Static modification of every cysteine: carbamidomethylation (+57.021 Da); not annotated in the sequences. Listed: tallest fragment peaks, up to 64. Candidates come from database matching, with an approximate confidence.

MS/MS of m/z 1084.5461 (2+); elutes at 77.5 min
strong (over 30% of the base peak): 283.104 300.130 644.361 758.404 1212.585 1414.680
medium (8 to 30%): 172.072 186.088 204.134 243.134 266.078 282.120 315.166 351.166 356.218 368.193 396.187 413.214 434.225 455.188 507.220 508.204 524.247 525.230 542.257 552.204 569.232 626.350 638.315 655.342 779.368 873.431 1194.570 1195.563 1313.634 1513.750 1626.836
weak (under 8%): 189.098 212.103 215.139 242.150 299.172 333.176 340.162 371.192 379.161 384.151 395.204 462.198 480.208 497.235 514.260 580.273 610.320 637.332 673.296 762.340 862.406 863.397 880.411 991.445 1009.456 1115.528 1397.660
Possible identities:
* NGQLEIVTTPNQDNPLTEGK | likely
* NGQLEIVTTPNQDNPITEGK | unlikely
Neutral mass: 2167.078 Da
Interpreted peaks (best match): 204.134 y2 | 333.176 y3 | 434.225 y4 | 644.361 y6 | 758.404 y7 | 873.431 y8 | 1115.528 y10 | 1212.585 y11 | 1313.634 y12 | 1414.680 y13 | 1513.750 y14 | 1626.836 y15 | 172.072 b2 | 300.130 b3 | 413.214 b4 | 542.257 b5 | 655.342 b6 | 315.166 y3-H2O | 626.350 y6-H2O | 1194.570 y11-H2O | 1195.563 y11-NH3 | 1397.660 y13-NH3 | 282.120 b3-H2O | 283.104 b3-NH3 | 395.204 b4-H2O | 396.187 b4-NH3 | 524.247 b5-H2O | 525.230 b5-NH3 | 637.332 b6-H2O | 638.315 b6-NH3 | 514.260 a5 | 186.088 internal GQ | 212.103 internal PN | 215.139 internal LT | 242.150 internal QL | 243.134 internal LE | 299.172 internal GQL | 340.162 internal PNQ | 356.218 internal LEI | 371.192 internal QLE | 455.188 internal PNQD | 569.232 internal PNQDN

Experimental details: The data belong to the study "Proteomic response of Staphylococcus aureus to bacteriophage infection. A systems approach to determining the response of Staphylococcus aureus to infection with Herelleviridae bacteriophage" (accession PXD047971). organism=Staphylococcus aureus. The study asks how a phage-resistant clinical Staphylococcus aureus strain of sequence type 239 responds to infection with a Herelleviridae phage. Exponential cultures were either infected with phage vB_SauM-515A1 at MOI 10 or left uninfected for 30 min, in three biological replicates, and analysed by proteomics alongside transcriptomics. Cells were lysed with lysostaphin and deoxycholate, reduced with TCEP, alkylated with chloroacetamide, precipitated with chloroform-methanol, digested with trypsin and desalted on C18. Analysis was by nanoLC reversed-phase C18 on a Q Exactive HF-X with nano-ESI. The sample: strain: SA191REV (sequence type 239); material: cells; medium: LB. Enzyme: trypsin.